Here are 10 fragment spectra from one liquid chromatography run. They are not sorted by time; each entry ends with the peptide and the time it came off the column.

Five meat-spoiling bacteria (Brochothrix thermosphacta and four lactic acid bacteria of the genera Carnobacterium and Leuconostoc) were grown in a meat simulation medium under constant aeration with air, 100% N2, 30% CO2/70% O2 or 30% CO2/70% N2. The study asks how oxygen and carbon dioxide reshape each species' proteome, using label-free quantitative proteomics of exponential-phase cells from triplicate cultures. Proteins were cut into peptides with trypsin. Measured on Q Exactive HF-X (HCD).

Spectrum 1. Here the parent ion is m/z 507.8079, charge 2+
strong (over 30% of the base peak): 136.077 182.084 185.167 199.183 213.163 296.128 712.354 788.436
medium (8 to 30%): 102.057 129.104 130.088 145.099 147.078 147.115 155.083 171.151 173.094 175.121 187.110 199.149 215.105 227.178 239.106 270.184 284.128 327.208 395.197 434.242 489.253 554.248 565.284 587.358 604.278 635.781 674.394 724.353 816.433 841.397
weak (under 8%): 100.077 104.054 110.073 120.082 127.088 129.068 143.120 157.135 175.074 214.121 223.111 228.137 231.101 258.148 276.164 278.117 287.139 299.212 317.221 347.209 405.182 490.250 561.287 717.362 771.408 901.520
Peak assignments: 147.115 [y1], 317.221 [y3], 587.358 [y7], 674.394 [y8], 788.436 [y9], 901.520 [y10], 227.178 [b2], 129.104 [y1-H2O], 130.088 [y1-NH3], 299.212 [y3-H2O], 771.408 [y9-NH3], 199.183 [a2]
Putative peptide: LLNSGGGVAVK
Probability: 99%
Close rivals: none
Recorded at 34.7 min

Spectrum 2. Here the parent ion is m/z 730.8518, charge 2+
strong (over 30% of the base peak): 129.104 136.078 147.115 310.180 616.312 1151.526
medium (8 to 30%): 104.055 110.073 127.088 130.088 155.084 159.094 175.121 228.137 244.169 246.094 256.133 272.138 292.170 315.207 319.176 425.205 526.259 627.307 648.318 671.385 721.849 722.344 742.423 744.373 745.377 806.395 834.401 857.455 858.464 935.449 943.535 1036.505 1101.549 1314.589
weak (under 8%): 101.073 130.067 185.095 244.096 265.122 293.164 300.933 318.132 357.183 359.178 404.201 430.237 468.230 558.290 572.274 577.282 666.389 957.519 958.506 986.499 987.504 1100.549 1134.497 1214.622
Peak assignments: 147.115 [y1], 310.180 [y2], 425.205 [y3], 526.259 [y4], 627.307 [y5], 272.138 [b2], 577.282 [b5], 648.318 [b6], 834.401 [b7], 935.449 [b8], 468.230 [b8++], 1036.505 [b9], 1151.526 [b10], 1314.589 [b11], 129.104 [y1-H2O], 130.088 [y1-NH3], 292.170 [y2-H2O], 1134.497 [b10-NH3], 721.849 [prec-H2O++], 722.344 [prec-NH3++], 318.132 [int. TTD], 136.078 [imm. Y], 159.094 [imm. W]
Putative peptide: RDFASAWTTDYK
Probability: 99%
Close rivals: none
Probably co-isolated: MNLNELQPAEGSR/2 at m/z 729.86, with 175.121 [y1], 246.094 [b2], 319.176 [y3], 359.178 [b3], 616.312 [y6], 744.373 [y7], 857.455 [y8], 986.499 [y9], 1100.549 [y10]
Recorded at 43.4 min

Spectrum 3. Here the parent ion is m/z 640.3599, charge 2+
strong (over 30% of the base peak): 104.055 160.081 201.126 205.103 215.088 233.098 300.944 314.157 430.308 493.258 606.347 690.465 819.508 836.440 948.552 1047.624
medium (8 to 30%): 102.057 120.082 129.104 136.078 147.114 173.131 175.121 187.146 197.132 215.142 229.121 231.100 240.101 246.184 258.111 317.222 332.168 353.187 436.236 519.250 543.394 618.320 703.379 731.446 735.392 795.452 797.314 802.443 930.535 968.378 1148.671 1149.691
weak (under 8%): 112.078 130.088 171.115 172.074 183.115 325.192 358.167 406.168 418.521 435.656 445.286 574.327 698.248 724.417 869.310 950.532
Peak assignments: 147.114 [y1], 246.184 [y2], 317.222 [y3], 430.308 [y4], 543.394 [y5], 690.465 [y6], 819.508 [y7], 948.552 [y8], 1047.624 [y9], 1148.671 [y10], 233.098 [b2], 332.168 [b3], 129.104 [y1-H2O], 130.088 [y1-NH3], 930.535 [y8-H2O], 215.088 [b2-H2O], 314.157 [b3-H2O], 205.103 [a2], 171.115 [int. AV], 173.131 [int. TV-CO], 183.115 [int. TV-H2O], 201.126 [int. TV], 229.121 [int. VE], 358.167 [int. VEE], 406.168 [int. EEF], 445.286 [int. FILA], 519.250 [int. EEFI], 102.057 [imm. E], 104.055 [imm. M], 120.082 [imm. F]
Putative peptide: MTVEEFILAVK
Probability: 99%
Close rivals: none
Recorded at 62.9 min

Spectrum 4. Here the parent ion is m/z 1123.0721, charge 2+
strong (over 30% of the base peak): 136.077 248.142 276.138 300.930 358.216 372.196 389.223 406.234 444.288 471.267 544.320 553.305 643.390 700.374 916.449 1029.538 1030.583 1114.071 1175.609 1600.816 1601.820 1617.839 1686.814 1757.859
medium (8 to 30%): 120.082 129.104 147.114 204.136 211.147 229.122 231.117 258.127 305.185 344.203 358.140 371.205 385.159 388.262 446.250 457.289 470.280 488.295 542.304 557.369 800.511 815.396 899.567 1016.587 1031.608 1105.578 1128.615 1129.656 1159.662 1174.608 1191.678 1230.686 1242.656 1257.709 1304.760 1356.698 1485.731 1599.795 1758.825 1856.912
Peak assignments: 147.114 [y1], 204.136 [y2], 305.185 [y3], 406.234 [y4], 553.305 [y5], 700.374 [y6], 815.396 [y7], 916.449 [y8], 1029.538 [y9], 1128.615 [y10], 1242.656 [y11], 1356.698 [y12], 1485.731 [y13], 1599.795 [y14], 1686.814 [y15], 1757.859 [y16], 1856.912 [y17], 276.138 [b2], 389.223 [b3], 488.295 [b4], 129.104 [y1-H2O], 258.127 [b2-H2O], 372.196 [b3-NH3], 470.280 [b4-H2O], 471.267 [b4-NH3], 542.304 [b5-NH3], 248.142 [a2], 1114.071 [prec-H2O++], 358.140 [int. NEN], 120.082 [imm. F]
Putative peptide: QFIVASNENNVLTDFFTTGK
Probability: 99%
Close rivals: none
Recorded at 63.5 min

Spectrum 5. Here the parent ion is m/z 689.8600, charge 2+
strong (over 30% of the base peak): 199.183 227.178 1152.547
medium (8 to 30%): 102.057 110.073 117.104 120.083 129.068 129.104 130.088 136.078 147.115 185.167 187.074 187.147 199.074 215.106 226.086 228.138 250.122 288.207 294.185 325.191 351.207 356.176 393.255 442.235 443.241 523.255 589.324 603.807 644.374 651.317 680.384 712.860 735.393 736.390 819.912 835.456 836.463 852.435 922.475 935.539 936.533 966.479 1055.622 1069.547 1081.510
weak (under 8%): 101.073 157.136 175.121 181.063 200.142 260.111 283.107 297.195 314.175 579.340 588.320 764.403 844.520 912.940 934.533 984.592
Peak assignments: 147.115 [y1], 294.185 [y2], 393.255 [y3], 579.340 [y4], 680.384 [y5], 852.435 [y7], 966.479 [y8], 1081.510 [y9], 1152.547 [y10], 227.178 [b2], 129.104 [y1-H2O], 130.088 [y1-NH3], 199.183 [a2], 120.083 [imm. F]
Putative peptide: LLADNGDTWVFK
Probability: 99%
Close rivals: none
Probably co-isolated: ENGEDVFAHFSAIQGDGFK/3 at m/z 689.99, with 351.207 [y3], 523.255 [y5], 651.317 [y6], 764.403 [y7], 922.475 [y9], 1069.547 [y10]
Recorded at 53.7 min

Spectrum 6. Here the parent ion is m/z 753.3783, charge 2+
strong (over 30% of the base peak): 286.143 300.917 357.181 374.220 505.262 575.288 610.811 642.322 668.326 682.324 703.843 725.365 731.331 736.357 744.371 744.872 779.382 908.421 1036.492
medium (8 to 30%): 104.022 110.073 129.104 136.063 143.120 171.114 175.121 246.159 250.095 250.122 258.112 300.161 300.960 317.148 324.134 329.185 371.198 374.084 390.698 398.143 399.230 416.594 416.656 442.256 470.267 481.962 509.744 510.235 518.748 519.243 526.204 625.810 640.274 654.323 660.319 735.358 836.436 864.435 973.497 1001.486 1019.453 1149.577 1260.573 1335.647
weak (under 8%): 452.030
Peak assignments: 175.121 [y1], 246.159 [y2], 374.220 [y3], 505.262 [y4], 642.322 [y5], 779.382 [y6], 908.421 [y7], 1036.492 [y8], 518.748 [y8++], 1149.577 [y9], 575.288 [y9++], 610.811 [y10++], 1335.647 [y11], 668.326 [y11++], 703.843 [y12++], 171.114 [b2], 286.143 [b3], 357.181 [b4], 470.267 [b5], 864.435 [b8], 1001.486 [b9], 1019.453 [y8-NH3], 509.744 [y8-H2O++], 510.235 [y8-NH3++], 143.120 [a2], 329.185 [a4], 836.436 [a8], 973.497 [a9], 744.371 [prec-H2O++], 744.872 [prec-NH3++], 258.112 [int. QE], 300.161 [int. DAL], 371.198 [int. LQE], 110.073 [imm. H]
Putative peptide: VADALQEHHMQAR
Probability: 99%
Close rivals: none
Recorded at 27.1 min

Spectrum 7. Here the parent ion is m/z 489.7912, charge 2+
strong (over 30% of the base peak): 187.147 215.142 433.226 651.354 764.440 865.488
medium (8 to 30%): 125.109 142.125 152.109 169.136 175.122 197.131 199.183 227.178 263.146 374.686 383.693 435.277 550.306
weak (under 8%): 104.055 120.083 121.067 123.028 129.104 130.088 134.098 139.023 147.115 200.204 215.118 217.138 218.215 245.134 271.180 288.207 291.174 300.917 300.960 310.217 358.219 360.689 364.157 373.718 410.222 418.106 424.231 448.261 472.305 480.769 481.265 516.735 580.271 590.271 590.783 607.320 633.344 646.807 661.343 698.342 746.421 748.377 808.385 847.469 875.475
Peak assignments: 175.122 [y1], 288.207 [y2], 435.277 [y3], 550.306 [y4], 651.354 [y5], 764.440 [y6], 865.488 [y7], 215.142 [b2], 271.180 [y2-NH3], 633.344 [y5-H2O], 373.718 [y6-H2O++], 197.131 [b2-H2O], 310.217 [b3-H2O], 187.147 [a2], 364.157 [int. TDF], 120.083 [imm. F]
Putative peptide: LTLTDFLR
Probability: 99%
Close rivals: none
Recorded at 59.7 min

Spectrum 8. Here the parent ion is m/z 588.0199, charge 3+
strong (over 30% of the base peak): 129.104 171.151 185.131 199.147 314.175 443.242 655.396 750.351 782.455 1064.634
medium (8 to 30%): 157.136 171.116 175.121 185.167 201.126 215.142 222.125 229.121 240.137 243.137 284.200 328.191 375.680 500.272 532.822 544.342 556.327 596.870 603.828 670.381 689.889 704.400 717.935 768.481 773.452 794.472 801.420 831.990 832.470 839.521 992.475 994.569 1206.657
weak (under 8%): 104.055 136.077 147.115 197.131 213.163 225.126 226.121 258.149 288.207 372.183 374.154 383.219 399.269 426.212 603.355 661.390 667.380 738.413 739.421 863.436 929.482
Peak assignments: 175.121 [y1], 443.242 [y4], 222.125 [y4++], 556.327 [y5], 655.396 [y6], 768.481 [y7], 839.521 [y8], 1064.634 [y10], 532.822 [y10++], 596.870 [y11++], 661.390 [y12++], 717.935 [y13++], 782.455 [y14++], 831.990 [y15++], 199.147 [b2], 328.191 [b3], 994.569 [b9], 794.472 [b15++], 426.212 [y4-NH3], 773.452 [y14-H2O++], 171.151 [a2], 157.136 [int. AI-CO], 185.131 [int. AI], 185.167 [int. IV-CO], 201.126 [int. VE-CO], 213.163 [int. IV], 215.142 [int. EL-CO], 225.126 [int. EL-H2O], 226.121 [int. PQ], 229.121 [int. VE], 240.137 [int. EK-H2O], 243.137 [int. EL], 258.149 [int. EK], 284.200 [int. AIV], 372.183 [int. ELE]
Putative peptide: VVELEKPQAIVIPGNR
Probability: 99%
Close rivals: none
Recorded at 46.3 min

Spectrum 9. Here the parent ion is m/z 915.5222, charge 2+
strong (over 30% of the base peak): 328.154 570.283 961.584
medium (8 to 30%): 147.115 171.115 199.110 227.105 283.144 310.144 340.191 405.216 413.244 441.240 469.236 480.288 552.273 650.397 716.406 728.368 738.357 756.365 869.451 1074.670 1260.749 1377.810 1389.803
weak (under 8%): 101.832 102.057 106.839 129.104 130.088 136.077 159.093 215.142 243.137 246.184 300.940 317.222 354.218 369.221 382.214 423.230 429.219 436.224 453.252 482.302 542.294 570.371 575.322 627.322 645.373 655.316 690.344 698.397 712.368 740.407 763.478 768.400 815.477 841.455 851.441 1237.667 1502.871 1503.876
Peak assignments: 147.115 [y1], 246.184 [y2], 317.222 [y3], 480.288 [y4], 650.397 [y6], 763.478 [y7], 961.584 [y9], 1074.670 [y10], 1260.749 [y11], 1389.803 [y12], 1502.871 [y13], 199.110 [b2], 328.154 [b3], 441.240 [b4], 570.283 [b5], 756.365 [b6], 869.451 [b7], 1237.667 [b11], 129.104 [y1-H2O], 130.088 [y1-NH3], 310.144 [b3-H2O], 423.230 [b4-H2O], 552.273 [b5-H2O], 738.357 [b6-H2O], 851.441 [b7-H2O], 171.115 [a2], 413.244 [a4], 728.368 [a6], 841.455 [a7], 215.142 [int. TI], 227.105 [int. PE], 243.137 [int. EL], 340.191 [int. PEL], 369.221 [int. PTIG], 405.216 [int. GIYA], 429.219 [int. LEW], 469.236 [int. PELE], 482.302 [int. PTIGI], 645.373 [int. PTIGIY], 655.316 [int. PELEW], 768.400 [int. PELEWL], 102.057 [imm. E], 136.077 [imm. Y], 159.093 [imm. W], 1503.876 [y13 iso1]
Putative peptide: TPELEWLPTIGIYAVK
Probability: 99%
Close rivals: none
Recorded at 64.3 min

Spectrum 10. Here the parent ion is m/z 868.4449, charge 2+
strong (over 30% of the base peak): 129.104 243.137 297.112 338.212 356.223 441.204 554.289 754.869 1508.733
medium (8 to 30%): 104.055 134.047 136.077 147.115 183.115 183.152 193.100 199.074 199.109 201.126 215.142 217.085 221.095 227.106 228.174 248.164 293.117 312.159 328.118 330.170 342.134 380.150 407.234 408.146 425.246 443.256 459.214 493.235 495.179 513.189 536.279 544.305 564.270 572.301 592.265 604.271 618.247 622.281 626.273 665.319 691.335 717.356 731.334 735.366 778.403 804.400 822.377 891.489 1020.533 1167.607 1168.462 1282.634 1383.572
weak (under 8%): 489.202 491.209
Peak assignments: 147.115 [y1], 248.164 [y2], 564.270 [y5], 665.319 [y6], 778.403 [y7], 891.489 [y8], 1020.533 [y9], 1167.607 [y10], 1282.634 [y11], 1508.733 [y13], 754.869 [y13++], 804.400 [y14++], 228.174 [b2], 129.104 [y1-H2O], 338.212 [int. EII-H2O], 342.134 [int. PED], 356.223 [int. EII], 441.204 [int. VPED], 489.202 [int. PEDF], 618.247 [int. PEDFE], 731.334 [int. PEDFEI]
Putative peptide: KVPEDFEIITSNDTK
Probability: 90%
Close rivals: none
Recorded at 45.6 min